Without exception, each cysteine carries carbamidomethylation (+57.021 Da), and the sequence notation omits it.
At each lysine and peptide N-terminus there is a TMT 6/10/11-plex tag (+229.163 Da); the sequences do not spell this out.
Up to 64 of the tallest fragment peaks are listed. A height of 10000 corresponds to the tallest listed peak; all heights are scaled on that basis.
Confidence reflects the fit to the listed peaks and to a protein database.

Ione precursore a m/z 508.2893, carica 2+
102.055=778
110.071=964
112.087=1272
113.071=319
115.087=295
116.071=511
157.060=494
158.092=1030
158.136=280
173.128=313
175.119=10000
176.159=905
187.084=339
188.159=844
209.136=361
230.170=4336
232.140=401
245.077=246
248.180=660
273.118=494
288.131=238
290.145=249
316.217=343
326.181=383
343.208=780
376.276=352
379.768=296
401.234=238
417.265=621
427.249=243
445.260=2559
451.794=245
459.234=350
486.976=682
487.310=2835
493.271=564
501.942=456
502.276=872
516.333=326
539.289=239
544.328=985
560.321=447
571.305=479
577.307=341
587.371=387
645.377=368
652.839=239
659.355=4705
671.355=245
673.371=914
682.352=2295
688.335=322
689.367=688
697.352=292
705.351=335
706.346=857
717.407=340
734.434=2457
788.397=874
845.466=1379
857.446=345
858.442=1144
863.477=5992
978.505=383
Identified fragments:
175.119 y1+
343.208 y3+
487.310 b3+
544.328 b4+
673.371 b5+
158.092 y1-NH3+
326.181 y3-NH3+
516.333 a4+
645.377 a5+
102.055 imm E
112.087 imm R-NH3
230.170 whole tag
Potential peptides:
* GVTGEPAR, high
Modifications: only the fixed ones
Molecular formula: C40[13C]4H75N12[15N]O14
Precursor mass error: -2.0 ppm
Cleavages seen: 4 of 7
Measured neutral mass: 1014.564 Da

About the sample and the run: Sample from Nematostella vectensis. Experimental condition: material: decellularized mesoglea (extracellular matrix). The proteins were cleaved with trypsin. Instrument | Q Exactive.